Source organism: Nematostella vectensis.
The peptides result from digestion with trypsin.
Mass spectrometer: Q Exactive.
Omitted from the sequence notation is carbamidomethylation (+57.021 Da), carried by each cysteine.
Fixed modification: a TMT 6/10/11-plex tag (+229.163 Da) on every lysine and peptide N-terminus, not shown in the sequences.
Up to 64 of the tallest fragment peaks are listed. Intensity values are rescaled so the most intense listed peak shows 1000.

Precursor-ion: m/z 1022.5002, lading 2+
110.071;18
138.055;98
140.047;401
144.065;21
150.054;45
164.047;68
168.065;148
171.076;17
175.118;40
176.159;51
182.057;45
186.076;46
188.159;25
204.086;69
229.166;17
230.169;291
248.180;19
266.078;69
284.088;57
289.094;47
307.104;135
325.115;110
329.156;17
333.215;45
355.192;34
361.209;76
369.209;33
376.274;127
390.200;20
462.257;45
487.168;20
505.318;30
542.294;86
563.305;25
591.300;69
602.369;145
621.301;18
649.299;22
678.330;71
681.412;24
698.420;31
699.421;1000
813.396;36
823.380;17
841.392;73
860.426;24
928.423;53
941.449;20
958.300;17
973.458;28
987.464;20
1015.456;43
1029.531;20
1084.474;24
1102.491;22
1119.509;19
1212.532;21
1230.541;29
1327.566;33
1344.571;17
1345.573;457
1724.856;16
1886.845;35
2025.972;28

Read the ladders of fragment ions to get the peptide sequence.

A precursor at m/z 1022.5002 with charge 2+ means a neutral mass of 2042.986 Da.

y series, read from the C-terminus, beginning at water plus a proton (19.018):
y1 376.274: +357.256 = K(+229.16)
y2 505.318: +129.044 = E
y3 602.369: +97.051 = P
y4 699.421: +97.052 = P
y? 1029.531: +330.110 = an open gap
The whole peptide (MH+) lies 1014.46 above the last y ion, matching an open gap

In the b series, reading runs from the N-terminus and begins at a proton (1.007):
b1 361.209: +360.202 = M with the terminal +229.16
b2 462.257: +101.048 = T
b3 591.300: +129.043 = E
b4 678.330: +87.030 = S
b5 841.392: +163.062 = Y
b6 928.423: +87.031 = S
b7 1015.456: +87.033 = S
b8 1102.491: +87.035 = S
b9 1230.541: +128.050 = Q
b10 1345.573: +115.032 = D

Peptide: MTESYSSSQDPPEK | calculated mass: 2042.987 Da.

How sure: 99%
Identified fragments:
mz,ion
230.17,cleaved tag
333.22,a1
361.21,b1
376.27,y1
462.26,b2
505.32,y2
563.31,a3
591.30,b3
602.37,y3
678.33,b4
681.41,y4-H2O
699.42,y4
813.40,a5
823.38,b5-H2O
841.39,b5
928.42,b6
987.46,a7
1015.46,b7
1029.53,y7
1084.47,b8-H2O
1102.49,b8
1212.53,b9-H2O
1230.54,b9
1327.57,b10-H2O
1345.57,b10